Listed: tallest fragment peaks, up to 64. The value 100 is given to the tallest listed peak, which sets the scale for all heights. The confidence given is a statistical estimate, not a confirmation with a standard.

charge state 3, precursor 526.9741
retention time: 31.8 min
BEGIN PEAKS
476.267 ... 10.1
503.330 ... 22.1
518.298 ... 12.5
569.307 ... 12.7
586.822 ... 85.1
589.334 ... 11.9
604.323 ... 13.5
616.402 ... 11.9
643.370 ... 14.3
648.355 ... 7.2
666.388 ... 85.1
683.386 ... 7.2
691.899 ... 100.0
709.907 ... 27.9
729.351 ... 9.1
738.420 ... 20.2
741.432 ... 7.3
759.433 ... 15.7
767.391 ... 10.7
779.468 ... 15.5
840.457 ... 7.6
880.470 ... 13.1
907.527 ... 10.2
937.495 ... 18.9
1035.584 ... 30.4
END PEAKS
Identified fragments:
y6 616.402
y7 +Y 779.468
y8 +Q 907.527
y9 +Q 1035.584
y9^2 518.298
y10^2 +H 586.822
y11^2 +L 643.370
y12^2 +P 691.899
y13^2 +V 741.432
y12-NH3^2 683.386
int(PLHQ) 476.267
int(PLHQQ) 604.323
int(PLHQQY) 767.391
Top candidate: PVPLHQQYIGISVK (99%)
Mass error: +4.7 ppm | Intensity explained: 57% | Cleavages seen: 8 of 13 | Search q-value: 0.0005 | Stretches of unproven order: I9-K14

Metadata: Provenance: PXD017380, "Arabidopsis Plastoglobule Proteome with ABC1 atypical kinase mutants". Sample organism: Arabidopsis thaliana. Sample conditions: strain: Col-0; time: 2.5 weeks growth; medium: soil, 16 hour photoperiod. The proteins were cleaved with trypsin. Spectrometer: Q Exactive.